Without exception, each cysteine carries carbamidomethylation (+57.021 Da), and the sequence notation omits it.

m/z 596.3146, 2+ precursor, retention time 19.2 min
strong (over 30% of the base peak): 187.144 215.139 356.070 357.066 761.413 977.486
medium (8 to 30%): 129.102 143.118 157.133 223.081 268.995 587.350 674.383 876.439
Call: TLTDSSVELAR - 0.99
Mods: none; Formula: C49H86N14O20; Calculated mass: 1190.6143 Da; Mass error: +0.3 ppm; Matched intensity: 63%; Bonds covered: 5 of 10; Precursor neutral mass: 1190.615 Da
Identified fragments: a2 = 187.144, b2 = 215.139, y5 = 587.350, y6 = 674.383, y7 = 761.413, y8 = 876.439, y9 = 977.486

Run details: Conditions of this sample: material: biological traces on historical clothing; extract: SDS-PAGE single band, trypsin digest. Digestion enzyme: trypsin. Measurements were performed with Orbitrap Astral as the instrument.